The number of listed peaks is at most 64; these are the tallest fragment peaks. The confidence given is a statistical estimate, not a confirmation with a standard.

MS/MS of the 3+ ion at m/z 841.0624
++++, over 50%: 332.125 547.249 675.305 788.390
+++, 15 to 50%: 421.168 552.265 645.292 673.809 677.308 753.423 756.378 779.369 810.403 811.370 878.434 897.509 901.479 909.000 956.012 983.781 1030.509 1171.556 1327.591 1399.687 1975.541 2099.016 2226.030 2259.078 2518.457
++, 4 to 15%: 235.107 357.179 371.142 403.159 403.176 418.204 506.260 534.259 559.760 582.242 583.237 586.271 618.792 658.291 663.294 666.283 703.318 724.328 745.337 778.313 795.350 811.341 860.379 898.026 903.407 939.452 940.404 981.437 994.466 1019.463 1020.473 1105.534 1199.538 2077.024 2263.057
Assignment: DFSALES(+27.99)QLQDTQELLQEENR
How sure: more likely than not
Could also be: DFSALESQLQDT(+27.99)QELLQEENR, less likely
Measured neutral mass: 2520.165 Da
Labelled peaks for the leading candidate: 235.11: a2, 332.13: b3-H2O, 357.18: int. S(+27.99)QL, 403.16: b4-H2O, 418.20: y3, 421.17: b4, 506.26: a5, 534.26: b5, 547.25: y4, 645.29: b6-H2O, 658.29: y5-NH3, 663.29: b6, 675.31: y5, 778.31: b7, 788.39: y6, 901.48: y7, 994.47: y16++, 1019.46: b9, 1020.47: b9 isotope, 1030.51: y8, 2259.08: y19

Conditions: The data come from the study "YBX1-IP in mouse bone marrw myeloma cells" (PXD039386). Species: Mus musculus. Sample conditions: material: bone marrow myeloma cells; treatment: immunoprecipitation with anti-YBX1 antibody; extract: YBX1 immunoprecipitate, in-gel trypsin digest. The proteins were cleaved with trypsin. Acquisition details: instrument Q Exactive HF, fragmentation CID.